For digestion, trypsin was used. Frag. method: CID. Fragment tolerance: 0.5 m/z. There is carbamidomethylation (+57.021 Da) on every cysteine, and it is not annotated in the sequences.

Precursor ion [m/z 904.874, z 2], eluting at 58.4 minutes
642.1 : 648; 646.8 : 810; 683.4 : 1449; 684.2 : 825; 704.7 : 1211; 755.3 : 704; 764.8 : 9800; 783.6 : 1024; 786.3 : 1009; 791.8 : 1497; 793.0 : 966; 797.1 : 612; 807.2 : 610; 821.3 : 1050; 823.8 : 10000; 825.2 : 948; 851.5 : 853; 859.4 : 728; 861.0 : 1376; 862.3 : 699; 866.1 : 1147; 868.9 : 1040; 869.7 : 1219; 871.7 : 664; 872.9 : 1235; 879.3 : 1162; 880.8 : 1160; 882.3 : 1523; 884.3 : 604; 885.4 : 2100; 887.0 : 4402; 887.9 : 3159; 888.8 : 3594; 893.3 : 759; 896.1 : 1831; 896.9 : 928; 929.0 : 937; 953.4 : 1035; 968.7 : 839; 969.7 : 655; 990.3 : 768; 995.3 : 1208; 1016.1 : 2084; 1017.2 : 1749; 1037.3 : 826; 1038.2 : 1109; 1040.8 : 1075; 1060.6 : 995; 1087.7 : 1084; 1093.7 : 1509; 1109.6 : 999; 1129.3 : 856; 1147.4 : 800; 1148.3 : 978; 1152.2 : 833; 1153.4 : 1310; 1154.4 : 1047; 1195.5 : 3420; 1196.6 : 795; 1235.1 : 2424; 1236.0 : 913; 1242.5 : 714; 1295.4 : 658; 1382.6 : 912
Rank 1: NEYCLLSDMCQGYR [high]
Modifications: only the fixed ones; Monoisotopic mass: 1807.7328 Da; Intensity explained: 7%; Cleavages seen: 4 of 13; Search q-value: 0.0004; Order not shown by the fragments: N1-E2, Y3-C4, L5-D8, C10-R14
What each peak is: 683.4 y5, 783.6 y12++, 862.3 b7-H2O, 896.1 p-H2O++, 995.3 b8, 1242.5 y10